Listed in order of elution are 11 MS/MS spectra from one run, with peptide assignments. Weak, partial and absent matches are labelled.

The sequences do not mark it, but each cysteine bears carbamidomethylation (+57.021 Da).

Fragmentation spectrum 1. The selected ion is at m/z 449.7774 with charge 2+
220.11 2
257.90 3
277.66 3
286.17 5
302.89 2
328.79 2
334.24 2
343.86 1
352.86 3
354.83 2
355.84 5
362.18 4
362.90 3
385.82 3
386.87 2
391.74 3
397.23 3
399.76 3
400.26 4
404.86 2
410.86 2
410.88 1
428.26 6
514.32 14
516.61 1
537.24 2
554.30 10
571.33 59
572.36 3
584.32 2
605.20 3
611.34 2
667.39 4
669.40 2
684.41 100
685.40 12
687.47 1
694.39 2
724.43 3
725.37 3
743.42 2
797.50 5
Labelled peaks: 400.26 y(3) +KPR | 514.32 y(4) +N | 571.33 y(5) +G | 286.17 y(5) 2+ | 684.41 y(6) +I | 797.50 y(7) +L | 724.43 b(7) | 554.30 y(5)-NH3 | 277.66 y(5)-NH3 2+ | 667.39 y(6)-NH3
Possible sequences:
  TLIGNKPR (prob. 99%)
Modifications: none
Chemical formula: C39H71N13O11
Calculated mass: 897.5396 Da
Share of listed intensity explained: 70%
Precursor neutral mass: 897.540 Da

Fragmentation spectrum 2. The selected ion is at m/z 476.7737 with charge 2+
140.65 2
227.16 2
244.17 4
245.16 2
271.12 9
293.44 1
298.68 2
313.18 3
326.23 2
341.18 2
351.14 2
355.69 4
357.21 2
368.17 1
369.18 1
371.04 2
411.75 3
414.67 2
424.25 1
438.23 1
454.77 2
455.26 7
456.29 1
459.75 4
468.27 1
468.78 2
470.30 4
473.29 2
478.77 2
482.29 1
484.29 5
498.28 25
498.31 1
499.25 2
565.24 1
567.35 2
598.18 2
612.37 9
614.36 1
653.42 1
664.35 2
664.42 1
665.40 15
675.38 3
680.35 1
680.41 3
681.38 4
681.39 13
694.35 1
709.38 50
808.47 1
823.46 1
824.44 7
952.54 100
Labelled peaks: 244.17 y(2) +PK | 455.26 y(4) +PN | 665.40 y(6) +PI | 498.28 b(4) | 709.38 b(6) +PN | 341.18 y(3)-NH3 | 438.23 y(4)-NH3 | 271.12 b(2)-NH3 | 368.17 b(3)-NH3 | 357.21 a(3) | 681.38 a(6) | 468.27 precursor-NH3 2+ | 952.54 precursor
Possible sequences:
  MRPIPNPK (prob. 35%)
Precursor neutral mass: 951.533 Da

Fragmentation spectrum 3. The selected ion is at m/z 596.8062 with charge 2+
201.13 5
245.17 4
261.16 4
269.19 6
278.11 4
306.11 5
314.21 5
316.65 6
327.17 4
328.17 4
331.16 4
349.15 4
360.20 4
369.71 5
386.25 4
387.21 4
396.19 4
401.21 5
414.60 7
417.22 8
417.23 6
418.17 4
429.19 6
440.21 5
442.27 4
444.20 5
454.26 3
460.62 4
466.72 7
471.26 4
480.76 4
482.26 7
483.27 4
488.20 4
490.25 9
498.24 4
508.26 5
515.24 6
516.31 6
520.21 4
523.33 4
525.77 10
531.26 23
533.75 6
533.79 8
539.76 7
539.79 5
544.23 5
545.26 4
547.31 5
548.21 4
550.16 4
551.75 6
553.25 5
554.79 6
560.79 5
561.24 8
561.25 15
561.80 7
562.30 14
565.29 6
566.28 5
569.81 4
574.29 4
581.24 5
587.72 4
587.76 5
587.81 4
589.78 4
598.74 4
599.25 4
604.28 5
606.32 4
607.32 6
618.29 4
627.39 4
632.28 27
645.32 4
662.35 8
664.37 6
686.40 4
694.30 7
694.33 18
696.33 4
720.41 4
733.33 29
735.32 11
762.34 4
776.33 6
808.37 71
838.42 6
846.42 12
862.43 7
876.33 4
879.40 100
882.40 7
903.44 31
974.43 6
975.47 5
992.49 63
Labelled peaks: 417.22 y(3) +QNR | 531.26 y(4) +N | 694.33 y(5) +Y | 808.37 y(6) +N | 879.40 y(7) +A | 440.21 y(7) 2+ | 992.49 y(8) +I | 314.21 b(3) +SLI | 662.35 b(6) +ANY | 975.47 y(8)-NH3 | 482.26 b(5)-NH3 | 645.32 b(6)-NH3 | 587.81 precursor-H2O 2+ | 349.15 int. ANY | 520.21 int. NYNQ
Possible sequences:
  SLIANYNQNR (prob. 99%)
Modifications: none
Chemical formula: C50H81N17O17
Calculated mass: 1191.5996 Da
Share of listed intensity explained: 38%
Precursor neutral mass: 1191.598 Da

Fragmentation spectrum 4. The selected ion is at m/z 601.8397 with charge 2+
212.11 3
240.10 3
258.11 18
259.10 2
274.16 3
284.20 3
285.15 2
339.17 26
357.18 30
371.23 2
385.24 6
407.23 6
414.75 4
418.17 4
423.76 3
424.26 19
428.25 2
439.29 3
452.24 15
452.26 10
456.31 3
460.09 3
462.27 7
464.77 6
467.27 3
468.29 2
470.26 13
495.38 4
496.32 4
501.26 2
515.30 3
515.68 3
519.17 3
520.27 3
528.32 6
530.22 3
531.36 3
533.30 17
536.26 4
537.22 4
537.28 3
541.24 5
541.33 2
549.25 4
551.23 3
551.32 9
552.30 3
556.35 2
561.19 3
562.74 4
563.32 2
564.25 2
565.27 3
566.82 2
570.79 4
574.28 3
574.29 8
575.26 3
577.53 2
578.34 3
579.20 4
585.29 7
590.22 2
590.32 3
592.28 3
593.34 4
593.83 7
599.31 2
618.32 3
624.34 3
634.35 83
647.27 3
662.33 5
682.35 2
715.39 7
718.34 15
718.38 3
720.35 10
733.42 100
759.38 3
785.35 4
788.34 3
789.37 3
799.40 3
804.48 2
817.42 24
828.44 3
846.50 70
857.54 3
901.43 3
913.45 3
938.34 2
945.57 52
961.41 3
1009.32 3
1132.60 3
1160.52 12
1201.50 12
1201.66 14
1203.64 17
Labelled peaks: 462.27 y(4) | 533.30 y(5) +A | 634.35 y(6) +T | 733.42 y(7) +V | 846.50 y(8) +I | 423.76 y(8) 2+ | 945.57 y(9) +V | 258.11 b(2) +EQ | 357.18 b(3) +V | 470.26 b(4) +I | 828.44 b(8) | 515.30 y(5)-H2O | 414.75 y(8)-H2O 2+ | 528.32 y(10)-H2O 2+ | 240.10 b(2)-H2O | 339.17 b(3)-H2O | 452.24 b(4)-H2O | 551.32 b(5)-H2O | 552.30 b(5)-NH3
Possible sequences:
  EQVIVTASTVR (prob. 99%)
Modifications: none
Chemical formula: C51H91N15O18
Calculated mass: 1201.6667 Da
Share of listed intensity explained: 55%
Precursor neutral mass: 1201.665 Da

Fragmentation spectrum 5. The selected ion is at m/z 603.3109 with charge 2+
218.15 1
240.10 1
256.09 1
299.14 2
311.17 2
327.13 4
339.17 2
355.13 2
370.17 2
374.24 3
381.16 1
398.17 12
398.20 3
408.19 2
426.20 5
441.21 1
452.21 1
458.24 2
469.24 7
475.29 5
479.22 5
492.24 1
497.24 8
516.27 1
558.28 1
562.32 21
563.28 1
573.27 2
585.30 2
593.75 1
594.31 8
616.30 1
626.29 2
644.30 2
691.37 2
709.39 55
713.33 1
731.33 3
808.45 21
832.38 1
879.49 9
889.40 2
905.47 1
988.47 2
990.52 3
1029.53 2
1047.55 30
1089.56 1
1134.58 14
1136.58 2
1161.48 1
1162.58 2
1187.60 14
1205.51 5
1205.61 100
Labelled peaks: 218.15 y(2) +AK | 374.24 y(4) +GV | 475.29 y(5) +T | 562.32 y(6) +S | 709.39 y(7) +F | 808.45 y(8) +V | 879.49 y(9) +A | 990.52 y(10) +E[Dehydrated] | 1047.55 y(11) +G | 1134.58 y(12) +S | 327.13 b(4) | 398.17 b(5) +A | 497.24 b(6) +V | 644.30 b(7) +F | 731.33 b(8) +S | 832.38 b(9) +T | 889.40 b(10) +G | 988.47 b(11) +V | 691.37 y(7)-H2O | 1029.53 y(11)-H2O | 479.22 b(6)-H2O | 626.29 b(7)-H2O | 713.33 b(8)-H2O | 299.14 a(4) | 370.17 a(5) | 469.24 a(6) | 594.31 precursor-H2O 2+ | 1205.61 precursor | 240.10 int. GE[Dehydrated]A | 256.09 int. SGE[Dehydrated]
Possible sequences:
  ASGE[Dehydrated]AVFSTGVAK (prob. 90%)
Modifications: dehydration on E4
Chemical formula: C53H84N14O18
Calculated mass: 1204.6088 Da
Share of listed intensity explained: 85%
Precursor neutral mass: 1204.607 Da

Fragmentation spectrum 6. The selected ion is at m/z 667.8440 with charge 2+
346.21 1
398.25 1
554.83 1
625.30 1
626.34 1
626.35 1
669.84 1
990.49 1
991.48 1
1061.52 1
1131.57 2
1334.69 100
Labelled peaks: 346.21 y(4) | 398.25 b(4) | 626.35 b(6) +PM | 1131.57 b(11) | 1334.69 precursor
Possible sequences:
  RAAVPMTFDAAGK (prob. 85%)
Modifications: none
Chemical formula: C58H95N17O17S
Calculated mass: 1333.6813 Da
Share of listed intensity explained: 92%
Precursor neutral mass: 1333.673 Da

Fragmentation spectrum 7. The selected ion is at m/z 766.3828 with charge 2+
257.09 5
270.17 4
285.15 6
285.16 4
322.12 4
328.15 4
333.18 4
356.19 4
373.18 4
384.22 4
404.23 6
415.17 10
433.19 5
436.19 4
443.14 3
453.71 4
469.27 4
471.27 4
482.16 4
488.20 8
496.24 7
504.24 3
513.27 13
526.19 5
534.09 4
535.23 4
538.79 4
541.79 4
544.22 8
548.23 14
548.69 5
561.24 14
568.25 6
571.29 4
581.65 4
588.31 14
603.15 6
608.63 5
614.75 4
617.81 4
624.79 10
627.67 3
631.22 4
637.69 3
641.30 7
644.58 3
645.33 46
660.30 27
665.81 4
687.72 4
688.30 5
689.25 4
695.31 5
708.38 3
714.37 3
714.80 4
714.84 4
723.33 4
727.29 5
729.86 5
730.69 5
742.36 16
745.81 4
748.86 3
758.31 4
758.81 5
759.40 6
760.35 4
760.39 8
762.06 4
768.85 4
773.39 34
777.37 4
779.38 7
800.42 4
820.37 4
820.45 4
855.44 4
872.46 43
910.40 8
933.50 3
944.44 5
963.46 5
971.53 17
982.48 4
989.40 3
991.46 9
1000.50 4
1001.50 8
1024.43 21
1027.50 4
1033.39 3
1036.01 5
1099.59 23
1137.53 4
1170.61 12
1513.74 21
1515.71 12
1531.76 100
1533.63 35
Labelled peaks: 333.18 y(3) +GTR | 404.23 y(4) +A | 588.31 y(6) +PS | 645.33 y(7) +G | 773.39 y(8) +Q | 872.46 y(9) +V | 971.53 y(10) +V | 1099.59 y(11) +Q | 1170.61 y(12) +A | 433.19 b(5) | 561.24 b(6) +Q | 660.30 b(7) +V | 571.29 y(6)-NH3 | 855.44 y(9)-NH3 | 541.79 y(11)-NH3 2+ | 415.17 b(5)-H2O | 544.22 b(6)-NH3 | 742.36 b(8)-NH3 | 1531.76 precursor | 285.16 int. VQG | 384.22 int. VVQG
Possible sequences:
  GGGW[Trp->Kynurenin]AQVVQGPSAGTR (prob. 85%)
Modifications: oxidation to kynurenine on W4
Chemical formula: C64H102N22O22
Calculated mass: 1530.7539 Da
Share of listed intensity explained: 46%
Precursor neutral mass: 1530.751 Da

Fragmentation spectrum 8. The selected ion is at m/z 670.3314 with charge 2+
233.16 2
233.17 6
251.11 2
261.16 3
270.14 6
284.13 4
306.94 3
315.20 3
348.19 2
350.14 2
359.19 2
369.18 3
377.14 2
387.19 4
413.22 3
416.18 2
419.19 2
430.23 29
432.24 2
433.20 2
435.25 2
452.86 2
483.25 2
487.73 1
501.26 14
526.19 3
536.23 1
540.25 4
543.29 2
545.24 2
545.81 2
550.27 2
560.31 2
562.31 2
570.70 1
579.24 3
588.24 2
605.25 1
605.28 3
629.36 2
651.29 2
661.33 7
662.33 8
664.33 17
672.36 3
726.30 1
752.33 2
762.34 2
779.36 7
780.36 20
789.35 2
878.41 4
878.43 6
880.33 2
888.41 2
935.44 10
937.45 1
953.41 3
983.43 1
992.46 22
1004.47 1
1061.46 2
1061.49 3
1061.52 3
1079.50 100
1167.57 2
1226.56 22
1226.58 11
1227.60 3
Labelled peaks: 359.19 y(3) +T[Dehydrated]EK | 430.23 y(4) +A | 501.26 y(5) +A | 664.33 y(6) +Y | 779.36 y(7) +D | 878.43 y(8) +V | 935.44 y(9) +G | 992.46 y(10) +G | 1079.50 y(11) +S | 540.25 y(11) 2+ | 1226.56 y(12) +F | 261.16 b(2) +IF | 348.19 b(3) +S | 483.25 y(5)-H2O | 762.34 y(7)-NH3 | 487.73 y(10)-H2O 2+ | 1061.49 y(11)-H2O | 605.28 y(12)-NH3 2+ | 543.29 b(6)-H2O | 233.17 a(2) | 661.33 precursor-H2O 2+
Possible sequences:
  IFSGGVDYAAT[Dehydrated]EK (prob. 65%)
  IFSGGVDYAATE[Dehydrated]K (prob. 25%)
The site of the modification is ambiguous.
Precursor neutral mass: 1338.648 Da

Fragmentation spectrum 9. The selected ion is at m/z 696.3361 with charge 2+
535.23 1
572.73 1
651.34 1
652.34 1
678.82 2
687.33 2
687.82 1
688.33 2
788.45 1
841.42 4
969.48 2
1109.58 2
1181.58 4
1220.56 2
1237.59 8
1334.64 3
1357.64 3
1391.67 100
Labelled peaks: 651.34 y(5) | 841.42 y(6) +W[Trp->Kynurenin] | 969.48 y(7) +Q | 1237.59 y(10) +GPN | 1334.64 y(11) +P | 1220.56 y(10)-NH3 | 687.33 precursor-H2O 2+ | 687.82 precursor-NH3 2+ | 1391.67 precursor | 688.33 precursor-NH3 2+ isotope
Possible sequences:
  GPGPNQW[Trp->Kynurenin]YAELR (prob. 40%)
Precursor neutral mass: 1390.658 Da

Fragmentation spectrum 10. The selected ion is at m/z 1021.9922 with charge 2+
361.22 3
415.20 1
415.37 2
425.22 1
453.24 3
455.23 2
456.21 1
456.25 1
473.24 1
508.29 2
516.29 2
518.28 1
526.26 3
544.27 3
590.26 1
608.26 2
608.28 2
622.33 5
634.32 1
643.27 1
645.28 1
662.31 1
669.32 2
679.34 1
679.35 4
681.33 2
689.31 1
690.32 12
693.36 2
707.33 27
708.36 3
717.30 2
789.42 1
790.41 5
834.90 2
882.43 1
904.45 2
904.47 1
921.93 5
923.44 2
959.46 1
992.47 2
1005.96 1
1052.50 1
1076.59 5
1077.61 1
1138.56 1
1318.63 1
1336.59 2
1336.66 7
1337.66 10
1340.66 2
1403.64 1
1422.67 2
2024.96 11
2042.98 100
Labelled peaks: 508.29 y(4) | 622.33 y(5) +N | 693.36 y(6) +A | 790.41 y(7) +P | 904.45 y(8) +N | 1138.56 y(10) +FS | 1336.66 y(12) +PT | 921.93 y(17) 2+ | 473.24 b(5) | 544.27 b(6) +A | 707.33 b(7) +Y | 1052.50 b(10) +PTF | 1318.63 y(12)-H2O | 455.23 b(5)-H2O | 456.21 b(5)-NH3 | 526.26 b(6)-H2O | 689.31 b(7)-H2O | 1403.64 b(14)-H2O | 2042.98 precursor | 1337.66 y(12) isotope
Possible sequences:
  VTGTNAYPTFSNPANFN[Deamidated]VK (prob. 75%)
  VTGTNAYPTFSNPAN[Deamidated]FNVK (prob. 20%)
The site of the modification is ambiguous.
Precursor neutral mass: 2041.970 Da

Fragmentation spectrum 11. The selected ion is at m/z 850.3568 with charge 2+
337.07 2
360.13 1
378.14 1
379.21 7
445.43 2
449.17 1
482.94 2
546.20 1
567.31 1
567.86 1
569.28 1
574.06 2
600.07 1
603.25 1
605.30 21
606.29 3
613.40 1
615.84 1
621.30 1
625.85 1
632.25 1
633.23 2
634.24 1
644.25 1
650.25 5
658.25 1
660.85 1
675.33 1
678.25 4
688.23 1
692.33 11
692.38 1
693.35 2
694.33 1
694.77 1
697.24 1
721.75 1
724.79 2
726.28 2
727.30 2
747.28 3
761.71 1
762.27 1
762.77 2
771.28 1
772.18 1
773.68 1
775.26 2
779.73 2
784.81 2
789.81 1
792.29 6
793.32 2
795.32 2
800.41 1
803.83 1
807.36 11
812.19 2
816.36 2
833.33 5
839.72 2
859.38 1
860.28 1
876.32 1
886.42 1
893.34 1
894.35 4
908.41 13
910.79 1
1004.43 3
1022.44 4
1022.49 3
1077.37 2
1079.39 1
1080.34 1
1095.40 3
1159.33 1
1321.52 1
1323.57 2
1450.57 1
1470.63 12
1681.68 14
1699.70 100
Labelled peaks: 379.21 y(3) +FGR | 605.30 y(5) +PE | 692.33 y(6) +S | 807.36 y(7) +D | 908.41 y(8) +T | 1022.44 y(9) +N | 1323.57 y(12) +D[Dehydrated]GF | 1470.63 y(13) +F | 793.32 y(14) 2+ +D | 678.25 b(6) | 792.29 b(7) +N | 893.34 b(8) +T | 1095.40 b(10) +DS | 1321.52 b(12) +PE | 1004.43 y(9)-H2O | 727.30 y(13)-NH3 2+ | 784.81 y(14)-NH3 2+ | 775.26 b(7)-NH3 | 876.32 b(8)-NH3 | 1450.57 b(13)-H2O | 650.25 a(6) | 1699.70 precursor
Possible sequences:
  NDFD[Dehydrated]GFNTDSPEFGR (prob. 85%)
Modifications: dehydration on D4
Chemical formula: C74H98N20O27
Calculated mass: 1698.6910 Da
Share of listed intensity explained: 66%
Precursor neutral mass: 1698.699 Da

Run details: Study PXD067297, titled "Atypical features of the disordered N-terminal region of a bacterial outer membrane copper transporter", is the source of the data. The analysed material came from Caulobacter vibrioides NA1000. Recorded for this sample: strain: NA1000; medium: PYE. The proteins were cleaved with trypsin. The measurements were made on timsTOF Pro.